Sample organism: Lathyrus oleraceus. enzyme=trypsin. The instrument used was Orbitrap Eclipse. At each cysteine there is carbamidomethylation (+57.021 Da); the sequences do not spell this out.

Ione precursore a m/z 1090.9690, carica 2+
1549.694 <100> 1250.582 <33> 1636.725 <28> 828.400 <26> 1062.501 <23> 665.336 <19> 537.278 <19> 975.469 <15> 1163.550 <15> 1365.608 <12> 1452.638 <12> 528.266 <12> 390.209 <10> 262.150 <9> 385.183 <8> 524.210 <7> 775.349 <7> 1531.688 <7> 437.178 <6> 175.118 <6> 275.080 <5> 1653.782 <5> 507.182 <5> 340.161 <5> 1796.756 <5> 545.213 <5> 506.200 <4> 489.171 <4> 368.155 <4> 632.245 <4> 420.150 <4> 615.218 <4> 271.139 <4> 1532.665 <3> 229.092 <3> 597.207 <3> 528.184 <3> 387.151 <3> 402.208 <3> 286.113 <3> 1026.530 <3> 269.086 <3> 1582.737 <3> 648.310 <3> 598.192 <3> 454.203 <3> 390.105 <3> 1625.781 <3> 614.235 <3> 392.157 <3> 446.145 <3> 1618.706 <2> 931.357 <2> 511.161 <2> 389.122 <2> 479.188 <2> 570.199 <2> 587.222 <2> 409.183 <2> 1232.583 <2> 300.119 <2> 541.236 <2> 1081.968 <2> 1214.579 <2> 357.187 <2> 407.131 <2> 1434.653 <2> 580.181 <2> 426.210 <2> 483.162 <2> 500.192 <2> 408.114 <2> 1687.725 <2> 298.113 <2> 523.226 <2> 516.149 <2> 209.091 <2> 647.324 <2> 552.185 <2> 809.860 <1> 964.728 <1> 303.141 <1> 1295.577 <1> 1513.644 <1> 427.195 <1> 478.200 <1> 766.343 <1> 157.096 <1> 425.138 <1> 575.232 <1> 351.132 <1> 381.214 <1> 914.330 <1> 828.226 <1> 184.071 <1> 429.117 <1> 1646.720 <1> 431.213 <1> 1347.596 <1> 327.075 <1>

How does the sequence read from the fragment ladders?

Precursor m/z 1090.9690 at 2+ works out to 2179.923 Da neutral mass.

y series, C-terminal residue first, counted from water plus a proton (19.018):
y1 175.118: +156.100 = R
y2 262.150: +87.032 = S
y3 390.209: +128.059 = Q
y4 537.278: +147.069 = F
y5 665.336: +128.058 = Q
y6 828.400: +163.064 = Y
y7 975.469: +147.069 = F
y8 1062.501: +87.032 = S
y9 1163.550: +101.049 = T
y10 1250.582: +87.032 = S
y11 1365.608: +115.026 = D
y12 1452.638: +87.030 = S
y13 1549.694: +97.056 = P
y14 1636.725: +87.031 = S
y15 1796.756: +160.031 = C(+57.02)
Subtract the last y ion from the whole peptide (MH+): 384.17 = a stretch of undetermined residues

Reading from the N-terminal end, the b series starts at a proton (1.007):
b ion 157.096: +156.089 = perhaps R, or G + V (order unknown)
b ion 271.139: +114.043 = N
b ion 385.183: +114.044 = N
b ion 545.213: +160.030 = C(+57.02)
b ion 632.245: +87.032 = S
b ion 931.357: +299.112 = a stretch of undetermined residues

The steps fix {156.089}NNCSPSDSTSFYQFQSR, where a mass stands for residues that they leave open.

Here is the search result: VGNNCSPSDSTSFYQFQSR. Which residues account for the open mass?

VG weighs 156.090, for the gap of 156.089.
Total: 2179.923 Da calculated, 2179.923 Da from the precursor.

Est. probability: 0.99
Matched peaks:
157.10 → b(2)+
175.12 → y(1)+
229.09 → internal NN
262.15 → y(2)+
271.14 → b(3)+
275.08 → internal NC
286.11 → internal GNN
300.12 → internal PSD
357.19 → a(4)+
368.16 → b(4)-NH3+
385.18 → b(4)+
387.15 → internal SPSD
389.12 → internal NNC
390.21 → y(3)+
446.15 → internal GNNC
528.18 → b(5)-NH3+
537.28 → y(4)+
545.21 → b(5)+
575.23 → internal PSDSTS
614.24 → b(6)-H2O+
615.22 → b(6)-NH3+
632.25 → b(6)+
647.32 → y(5)-H2O+
648.31 → y(5)-NH3+
665.34 → y(5)+
766.34 → y(13)-H2O++
775.35 → y(13)++
809.86 → y(14)-H2O++
828.40 → y(6)+
914.33 → b(9)-NH3+
931.36 → b(9)+
975.47 → y(7)+
1062.50 → y(8)+
1081.97 → p-H2O++
1163.55 → y(9)+
1250.58 → y(10)+
1347.60 → y(11)-H2O+
1365.61 → y(11)+
1452.64 → y(12)+
1531.69 → y(13)-H2O+
1532.67 → y(13)-NH3+
1549.69 → y(13)+
1618.71 → y(14)-H2O+
1636.73 → y(14)+
1796.76 → y(15)+